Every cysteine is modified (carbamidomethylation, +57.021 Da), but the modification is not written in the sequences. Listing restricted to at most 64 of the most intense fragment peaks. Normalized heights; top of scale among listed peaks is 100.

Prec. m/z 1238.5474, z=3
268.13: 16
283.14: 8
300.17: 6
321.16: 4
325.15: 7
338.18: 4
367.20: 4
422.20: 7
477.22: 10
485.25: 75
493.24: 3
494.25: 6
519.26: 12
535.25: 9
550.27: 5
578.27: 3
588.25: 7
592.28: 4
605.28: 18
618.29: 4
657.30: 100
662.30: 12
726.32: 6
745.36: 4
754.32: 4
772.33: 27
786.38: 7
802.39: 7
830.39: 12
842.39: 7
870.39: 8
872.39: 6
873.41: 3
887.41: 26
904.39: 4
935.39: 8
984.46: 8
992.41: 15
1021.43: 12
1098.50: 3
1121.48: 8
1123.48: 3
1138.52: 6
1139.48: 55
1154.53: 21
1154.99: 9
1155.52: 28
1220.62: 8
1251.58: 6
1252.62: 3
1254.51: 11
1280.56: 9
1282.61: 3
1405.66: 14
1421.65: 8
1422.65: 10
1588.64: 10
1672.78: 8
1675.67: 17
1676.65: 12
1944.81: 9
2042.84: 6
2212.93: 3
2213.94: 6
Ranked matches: {"GPQGHQGPAGPP[+15.9949]GPPGPP[+15.9949]GPP[+15.9949]GVSGGGYDFGYDGDFYR": 0.65}
Observed mass: 3712.620 Da
Marked peaks:
y5: 657.30
y3: 485.25
y9: 1139.48
y6: 772.33
b10: 887.41
b13: 1154.53
b6: 605.28
y15: 1675.67
int GPP[+15.9949]: 268.13
y8: 992.41
b16: 1405.66
b7: 662.30
y19^2: 1021.43
b9: 830.39
int PP[+15.9949]GPPG: 519.26
y10: 1254.51
y14: 1588.64
b5: 477.22
y25^2: 1280.56
y18: 1944.81
y22^2: 1154.99
int PP[+15.9949]GPP[+15.9949]G: 535.25
b10-NH3: 870.39
b19: 1672.78
y7: 935.39
b3: 283.14
b11: 984.46
y9-H2O: 1121.48
int GPP[+15.9949]G: 325.15
b6-NH3: 588.25
int P[+15.9949]GPPG: 422.20
b14: 1251.58
int PP[+15.9949]GV: 367.20
y2: 338.18
y2-NH3: 321.16
y6-H2O: 754.32
int PAGPP[+15.9949]G: 493.24

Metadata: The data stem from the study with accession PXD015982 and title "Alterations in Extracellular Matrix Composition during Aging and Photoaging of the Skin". organism=Homo sapiens. Cleavage enzyme: trypsin. MS2 spectra: HCD, acquired on LTQ Orbitrap Velos.